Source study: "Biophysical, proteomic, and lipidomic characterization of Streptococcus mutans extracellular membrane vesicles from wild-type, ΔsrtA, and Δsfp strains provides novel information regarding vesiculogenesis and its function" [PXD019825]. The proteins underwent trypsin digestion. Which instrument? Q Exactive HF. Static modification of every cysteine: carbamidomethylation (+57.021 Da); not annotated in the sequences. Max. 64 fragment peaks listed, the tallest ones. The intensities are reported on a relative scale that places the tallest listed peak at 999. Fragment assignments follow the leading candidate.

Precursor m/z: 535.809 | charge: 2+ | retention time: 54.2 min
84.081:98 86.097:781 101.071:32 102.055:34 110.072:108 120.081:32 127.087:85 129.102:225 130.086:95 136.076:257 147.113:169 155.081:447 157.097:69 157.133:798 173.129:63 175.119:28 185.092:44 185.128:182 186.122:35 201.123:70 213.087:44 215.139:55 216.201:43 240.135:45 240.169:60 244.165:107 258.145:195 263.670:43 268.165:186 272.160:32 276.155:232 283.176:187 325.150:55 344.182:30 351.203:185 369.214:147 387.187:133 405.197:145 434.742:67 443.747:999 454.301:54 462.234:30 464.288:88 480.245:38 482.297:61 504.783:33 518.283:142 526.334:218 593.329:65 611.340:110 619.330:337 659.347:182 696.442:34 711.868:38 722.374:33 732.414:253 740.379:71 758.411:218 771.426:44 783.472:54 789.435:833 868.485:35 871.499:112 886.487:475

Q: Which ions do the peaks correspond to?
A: 147.11 y1, 276.16 y2, 405.20 y3, 518.28 y4, 619.33 y5, 732.41 y6, 789.44 y7, 886.49 y8, 443.75 y8++, 185.13 b2, 129.10 y1-H2O, 130.09 y1-NH3, 258.15 y2-H2O, 387.19 y3-H2O, 771.43 y7-H2O, 868.49 y8-H2O, 434.74 y8-H2O++, 157.13 a2, 127.09 int(PG-CO), 155.08 int(PG), 215.14 int(LT), 268.17 int(LPG), 272.16 int(GLT), 344.18 int(TIE), 369.21 int(PGLT), 482.30 int(PGLTI), 611.34 int(PGLTIE), 84.08 Imm-K-NH3, 86.10 Imm-L/I, 102.06 Imm-E

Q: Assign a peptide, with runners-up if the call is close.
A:
* ALPGLTIEEK (confidence 0.99)

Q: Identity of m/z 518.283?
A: The peak at m/z 518.283 is the ion y4, which here means the last 4 residues (IEEK), charge 1+.